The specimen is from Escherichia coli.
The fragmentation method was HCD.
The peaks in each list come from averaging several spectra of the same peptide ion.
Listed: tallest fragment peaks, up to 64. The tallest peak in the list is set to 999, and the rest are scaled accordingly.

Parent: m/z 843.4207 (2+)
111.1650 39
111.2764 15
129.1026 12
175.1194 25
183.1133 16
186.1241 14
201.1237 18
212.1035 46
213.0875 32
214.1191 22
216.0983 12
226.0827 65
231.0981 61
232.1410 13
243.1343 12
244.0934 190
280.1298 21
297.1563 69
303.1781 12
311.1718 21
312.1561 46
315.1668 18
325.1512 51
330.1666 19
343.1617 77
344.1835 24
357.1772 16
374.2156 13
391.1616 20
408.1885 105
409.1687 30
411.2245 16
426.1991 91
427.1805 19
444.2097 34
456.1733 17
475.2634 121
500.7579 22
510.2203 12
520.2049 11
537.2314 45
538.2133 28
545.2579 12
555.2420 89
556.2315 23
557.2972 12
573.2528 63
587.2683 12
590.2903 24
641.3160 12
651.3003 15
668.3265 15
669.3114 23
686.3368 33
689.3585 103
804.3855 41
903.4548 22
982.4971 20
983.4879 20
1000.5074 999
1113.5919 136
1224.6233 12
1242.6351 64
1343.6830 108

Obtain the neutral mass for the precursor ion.
A neutral mass of 1684.827 Da follows from (m/z − 1.00728) × 2.

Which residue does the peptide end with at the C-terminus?
R, arginine.

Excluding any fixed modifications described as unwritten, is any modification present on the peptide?
No modification to report.

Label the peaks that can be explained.
* 1000.5074 = y10
* 244.0934 = b2
* 1113.5919 = y11
* 475.2634 = y5
* 1343.6830 = y13
* 689.3585 = y7
* 426.1991 = b4-H2O
* 555.2420 = b5-H2O
* 343.1617 = b3
* 226.0827 = b2-H2O
* 1242.6351 = y12
* 573.2528 = b5
* 231.0981 = int. TE
* 325.1512 = b3-H2O
* 312.1561 = int. PVD
* 804.3855 = y8
* 444.2097 = b4
* 686.3368 = b6
* 213.0875 = int. TE-H2O
* 175.1194 = y1
* 344.1835 = int. TEI
* 590.2903 = y6
* 556.2315 = b5-NH3
* 669.3114 = b6-NH3
* 903.4548 = y9
* 500.7579 = y10^2+
* 214.1191 = int. NV
* 982.4971 = y10-H2O
* 983.4879 = y10-NH3
* 330.1666 = int. VTE
* 427.1805 = b4-NH3
* 315.1668 = a3
* 201.1237 = int. VT
* 411.2245 = int. PVDV
* 183.1133 = int. VT-H2O
* 668.3265 = b6-H2O
* 186.1241 = int. NV-CO
* 374.2156 = y4
* 232.1410 = y2
* 216.0983 = a2
* 1224.6233 = y12-H2O
* 557.2972 = y11^2+
* 303.1781 = y3
* 545.2579 = a5
* 243.1343 = int. EI

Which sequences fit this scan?
  ENVTEIPVDVDTAAGR	almost certain

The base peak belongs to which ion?
Ion: y10. m/z: 1000.5074. Corresponds to the last 10 residues (PVDVDTAAGR), charge 1+.

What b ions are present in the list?
b2, b3, b4, b5 and b6.